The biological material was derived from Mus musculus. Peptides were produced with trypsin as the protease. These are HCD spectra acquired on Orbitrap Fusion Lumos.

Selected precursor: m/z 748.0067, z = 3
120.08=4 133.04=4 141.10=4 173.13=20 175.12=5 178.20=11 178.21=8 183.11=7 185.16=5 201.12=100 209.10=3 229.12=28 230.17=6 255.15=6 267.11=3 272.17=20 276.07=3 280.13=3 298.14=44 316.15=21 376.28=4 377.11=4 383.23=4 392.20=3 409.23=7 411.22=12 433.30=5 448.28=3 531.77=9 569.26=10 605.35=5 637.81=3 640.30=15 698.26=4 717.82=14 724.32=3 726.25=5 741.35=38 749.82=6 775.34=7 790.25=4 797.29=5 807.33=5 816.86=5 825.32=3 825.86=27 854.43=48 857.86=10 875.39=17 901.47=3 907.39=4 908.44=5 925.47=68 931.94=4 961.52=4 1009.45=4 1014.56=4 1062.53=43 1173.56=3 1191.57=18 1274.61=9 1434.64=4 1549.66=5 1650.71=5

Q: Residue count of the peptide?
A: The peptide is 19 residues long.

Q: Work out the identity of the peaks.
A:
mz,ion
175.12,y1 +R
272.17,y2 +P
409.23,y3 +H
569.26,y4 +C[Carbamidomethyl]
640.30,y5 +A
741.35,y6 +T
854.43,y7 +L
925.47,y8 +A
1062.53,y9 +H
531.77,y9^2
1191.57,y10 +E
749.82,y12^2 +C[Carbamidomethyl]M[Oxidation]
807.33,y13^2 +D
857.86,y14^2 +T
907.39,y15^2 +V
229.12,b2 +DL
316.15,b3 +S
255.15,y2-NH3
392.20,y3-NH3
724.32,y6-NH3
908.44,y8-NH3
1173.56,y10-H2O
1274.61,y11-CH4SO
1434.64,y12-CH4SO
717.82,y12-CH4SO^2
1549.66,y13-CH4SO
775.34,y13-CH4SO^2
1650.71,y14-CH4SO
825.86,y14-CH4SO^2
875.39,y15-CH4SO^2
298.14,b3-H2O
411.22,b4-H2O
201.12,a2
209.10,int(HA)
267.11,int(EH)
276.07,int(DC[Carbamidomethyl])
377.11,int(TDC[Carbamidomethyl])
133.04,immonium C(cam)

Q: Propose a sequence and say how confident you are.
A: DLSLVTDC[Carbamidomethyl]M[Oxidation]EHALTAC[Carbamidomethyl]HPR (prob. 99%)

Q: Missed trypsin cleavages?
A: Missed sites: 0.

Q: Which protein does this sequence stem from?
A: Retinol dehydrogenase 19 (Rdh19, G5E8H9), residues 261 to 279; it is shared, with other genes numbering 2.

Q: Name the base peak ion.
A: The peak at m/z 201.12 comes from a2, that is, the first 2 residues (DL), charge 1+, minus CO.

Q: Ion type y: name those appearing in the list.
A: y1, y2, y3, y4, y5, y6, y7, y8, y9, y10, y12, y13, y14 and y15.